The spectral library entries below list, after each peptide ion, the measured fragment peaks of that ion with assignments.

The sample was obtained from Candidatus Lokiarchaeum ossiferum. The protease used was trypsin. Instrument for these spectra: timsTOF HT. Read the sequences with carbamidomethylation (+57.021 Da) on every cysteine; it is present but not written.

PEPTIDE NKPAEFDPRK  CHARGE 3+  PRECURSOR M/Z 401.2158
191.441(5.5)
200.631(7.8)
200.636(11.4) = y3 2+
237.129(5.5)
243.637(6.7)
253.162(7.3)
254.155(7.0)
272.169(19.6)
275.211(6.6)
279.664(6.1)
298.140(6.9) = internal PAE
303.648(8.2)
366.861(6.0)
368.803(5.3)
374.129(5.5)
374.275(6.3)
375.204(5.3)
383.239(10.8) = y3-NH3
394.205(6.4) = b4-NH3
407.195(6.6)
411.233(15.8) = b4
436.222(15.0)
454.230(6.1)
458.276(18.9)
463.181(5.3) = internal AEFD
471.287(10.4)
471.720(5.4)
480.247(51.9) = y8 2+
485.266(6.2)
486.266(100.0)
488.321(17.0)
505.237(6.0)
515.292(12.4) = y4
523.252(8.7) = b5-NH3
525.278(5.7)
536.254(7.1)
537.802(5.3)
540.271(7.6)
540.281(9.6) = b5
544.304(5.7) = y9 2+
560.233(70.9) = internal PAEFD
562.234(15.2)
581.337(5.7)
586.325(13.7)
599.352(22.4)
603.328(6.3)
603.347(35.2)
644.351(13.5) = y5-H2O
662.354(7.3)
662.368(24.2) = y5
688.323(15.8)
688.336(9.1)
698.314(15.9)
700.328(7.2)
714.380(10.1)
716.439(6.7)
773.387(6.4)
773.400(6.1) = y6-H2O
791.404(23.6) = y6
828.415(6.7)
828.428(5.5)
862.442(41.2) = y7
863.460(8.3)
959.498(6.7) = y8
How sure: very strong

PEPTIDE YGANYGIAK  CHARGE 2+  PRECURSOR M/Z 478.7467
259.090(6.0)
306.107(5.4)
331.229(8.0) = y3
333.137(5.6)
351.164(5.6)
361.145(5.5)
369.173(6.2)
370.180(9.5)
376.154(7.8)
380.110(8.6)
406.173(11.0) = b4
418.170(6.6)
425.248(8.4)
445.182(5.4)
454.213(7.7)
454.700(6.7)
455.108(14.9)
456.240(5.9)
457.190(6.6)
468.491(12.4)
470.227(8.5) = precursor-NH3 2+
472.625(8.0)
474.237(7.6)
475.333(5.7)
491.256(7.7)
519.250(7.0)
525.248(6.4)
532.283(6.1)
535.183(6.2)
549.235(7.7)
550.182(6.8)
566.290(11.8)
567.232(7.0)
568.176(7.5)
576.266(6.5)
588.383(7.0)
604.297(5.3)
610.318(7.0)
626.371(7.2)
633.312(5.6)
642.182(8.7)
653.305(5.8)
665.372(7.4) = y6
669.293(6.9)
677.267(5.7)
689.224(7.3)
695.297(5.7)
698.334(5.4)
698.341(6.3)
718.399(12.3)
729.308(6.0)
736.371(7.2)
736.398(40.7) = y7
767.335(5.6)
776.396(7.1) = y8-NH3
793.406(12.1)
793.422(100.0) = y8
793.442(9.9)
794.401(14.0)
794.414(15.6)
799.384(6.1)
804.384(6.2)
811.265(7.6)
830.373(5.5)
How sure: very strong

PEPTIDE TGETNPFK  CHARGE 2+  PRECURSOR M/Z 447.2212
188.071(1.8)
216.093(2.2)
245.120(2.1)
260.123(2.8) = a3
270.099(2.3)
276.168(1.8) = y2-H2O
288.115(3.5) = b3
294.177(10.4) = y2
313.148(2.1) = internal TNP
327.129(2.9) = internal ETN-H2O
345.138(1.8) = internal ETN
371.152(4.6) = b4-H2O
378.200(2.1)
385.158(1.9)
387.672(3.4)
387.692(7.3) = y7-H2O 2+
391.233(59.9) = y3
393.245(2.0)
396.185(2.9)
404.232(2.1)
424.713(2.2)
425.195(2.2)
429.214(2.4)
431.206(1.9)
432.222(2.0)
433.223(2.2)
438.720(3.0)
443.226(2.1)
458.191(2.8)
485.196(11.3) = b5-H2O
487.263(3.2) = y4-H2O
489.255(1.9)
503.206(3.4) = b5
505.275(13.4) = y4
505.289(3.3)
551.244(2.3)
554.258(1.9)
588.310(2.0) = y5-H2O
589.314(2.9)
600.258(2.8) = b6
606.324(57.1) = y5
608.321(2.2)
618.286(4.2)
618.297(2.0)
633.360(2.3)
685.292(2.4)
704.381(2.1)
717.348(2.0)
717.361(9.2) = y6-H2O
718.356(5.3)
729.318(2.4) = b7-H2O
730.297(1.8) = b7-NH3
735.342(1.8)
735.366(52.4) = y6
736.351(3.4)
747.343(2.4) = b7
756.373(2.9)
757.354(2.1)
774.369(5.3)
774.383(5.5) = y7-H2O
775.351(4.8) = y7-NH3
792.391(100.0) = y7
793.415(4.3)
802.371(3.8)
How sure: very strong

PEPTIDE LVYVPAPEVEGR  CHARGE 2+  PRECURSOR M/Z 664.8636
214.155(1.7)
235.145(2.3)
263.148(2.1)
303.206(1.2)
306.107(1.5)
310.215(1.5)
334.209(1.2)
343.683(2.6) = y6 2+
376.207(2.3)
376.213(3.7)
376.223(15.4) = b3
379.196(1.1) = y7 2+
404.220(1.4)
427.720(6.4) = y8 2+
428.711(1.4)
438.235(1.3)
441.758(1.2)
447.287(1.2)
447.299(2.2) = a4
460.234(1.5)
460.257(1.0) = y4
475.294(1.3) = b4
476.293(2.1)
477.251(1.2) = y9 2+
492.825(1.0)
494.264(1.2) = internal PAPEV
523.280(2.5)
532.797(1.5)
571.284(1.5) = y5-H2O
573.258(1.6)
600.302(1.7)
645.339(2.7)
651.336(3.2)
654.348(1.6)
660.343(2.4)
667.296(2.0)
686.343(15.6) = y6
686.356(2.6)
686.368(1.9)
688.358(1.9)
693.380(1.2)
739.379(1.1) = y7-H2O
743.362(1.3)
747.311(1.6)
794.354(1.0)
818.392(1.2)
837.431(1.8)
854.437(100.0) = y8
855.065(1.4)
856.431(8.3)
856.456(2.8)
856.466(1.6)
857.799(1.0)
858.470(1.2)
953.492(1.9)
953.511(5.8) = y9
1084.467(1.2)
1084.570(1.6)
1101.596(4.7)
1116.536(1.7)
1116.560(4.6)
1116.574(4.5) = y10
1116.587(1.2)
1117.579(5.0) = y10 isotope
How sure: very strong